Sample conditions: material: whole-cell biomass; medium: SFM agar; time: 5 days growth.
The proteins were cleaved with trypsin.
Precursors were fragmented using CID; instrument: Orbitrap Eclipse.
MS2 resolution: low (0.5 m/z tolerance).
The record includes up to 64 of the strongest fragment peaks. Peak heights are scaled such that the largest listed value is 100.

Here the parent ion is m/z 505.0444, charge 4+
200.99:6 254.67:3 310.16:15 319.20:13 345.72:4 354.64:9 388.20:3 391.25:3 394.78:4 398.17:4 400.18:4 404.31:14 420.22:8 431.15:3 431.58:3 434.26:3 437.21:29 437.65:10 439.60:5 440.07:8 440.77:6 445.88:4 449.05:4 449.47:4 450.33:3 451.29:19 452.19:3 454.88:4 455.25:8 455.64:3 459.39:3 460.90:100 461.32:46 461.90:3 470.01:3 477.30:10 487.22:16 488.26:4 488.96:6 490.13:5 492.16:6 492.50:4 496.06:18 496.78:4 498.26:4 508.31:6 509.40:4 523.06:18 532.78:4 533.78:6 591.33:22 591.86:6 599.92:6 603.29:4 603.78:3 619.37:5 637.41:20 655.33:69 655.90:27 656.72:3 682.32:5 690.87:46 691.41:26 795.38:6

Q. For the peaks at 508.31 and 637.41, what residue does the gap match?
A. That is a gap of 129.10, so it matches glutamate (E) (residue mass 129.04).

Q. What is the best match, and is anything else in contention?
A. (+304.21)-HILIVDADQAEGK(+304.21) (99%)

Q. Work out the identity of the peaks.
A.
451.29,y1
508.31,y2
637.41,y3
319.20,y3++
354.64,y4++
591.33,b8++
655.33,b9++
690.87,b10++
452.19,y1 isotope

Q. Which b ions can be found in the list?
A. b8, b9 and b10.

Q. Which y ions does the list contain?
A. y1, y2, y3 and y4.

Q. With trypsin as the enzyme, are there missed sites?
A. Count: 0.